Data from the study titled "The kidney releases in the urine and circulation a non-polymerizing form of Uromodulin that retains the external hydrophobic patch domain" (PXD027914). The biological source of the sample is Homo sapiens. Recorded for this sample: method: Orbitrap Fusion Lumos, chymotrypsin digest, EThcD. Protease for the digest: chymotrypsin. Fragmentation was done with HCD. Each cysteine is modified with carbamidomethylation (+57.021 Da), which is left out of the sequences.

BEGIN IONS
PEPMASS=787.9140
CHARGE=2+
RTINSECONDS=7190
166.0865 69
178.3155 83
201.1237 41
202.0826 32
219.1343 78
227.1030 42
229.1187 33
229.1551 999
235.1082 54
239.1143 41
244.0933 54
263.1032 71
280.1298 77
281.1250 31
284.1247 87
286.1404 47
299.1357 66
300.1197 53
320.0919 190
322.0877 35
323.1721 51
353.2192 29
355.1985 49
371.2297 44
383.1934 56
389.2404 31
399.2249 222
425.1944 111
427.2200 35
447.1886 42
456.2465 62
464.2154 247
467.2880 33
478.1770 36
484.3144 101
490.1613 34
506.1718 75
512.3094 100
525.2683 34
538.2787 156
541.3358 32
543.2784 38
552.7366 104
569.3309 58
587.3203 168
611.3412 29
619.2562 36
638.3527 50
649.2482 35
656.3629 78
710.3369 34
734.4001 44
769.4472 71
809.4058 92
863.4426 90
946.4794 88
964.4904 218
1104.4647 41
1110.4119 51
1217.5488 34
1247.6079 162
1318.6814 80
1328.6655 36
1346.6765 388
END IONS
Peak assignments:
m/z 229.1551: y2 +PL
m/z 611.3412: y6
m/z 239.1143: b2 +TH
m/z 425.1944: b3 +W
m/z 538.2787: b4 +L
m/z 734.4001: b6 +PV
m/z 863.4426: b7 +E
m/z 964.4904: b8 +T
m/z 1247.6079: b11 +PEG
m/z 1346.6765: b12 +V
m/z 946.4794: b8-18
m/z 1328.6655: b12-18
m/z 1318.6814: a12
m/z 201.1237: internal VE-28
m/z 227.1030: internal PE
m/z 229.1187: internal VE
m/z 284.1247: internal PEG
m/z 286.1404: internal EGV
m/z 383.1934: internal PEGV
m/z 427.2200: internal PVET
Ranked matches:
1) THWLPVETPEGVPL 99%
Chemical formula: C74H111N17O21
Precursor mass error: -0.4 ppm
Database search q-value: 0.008
Protein's organism: Homo sapiens
Residues whose order the peaks leave open: T1-H2, P5-V6, P9-G11, P13-L14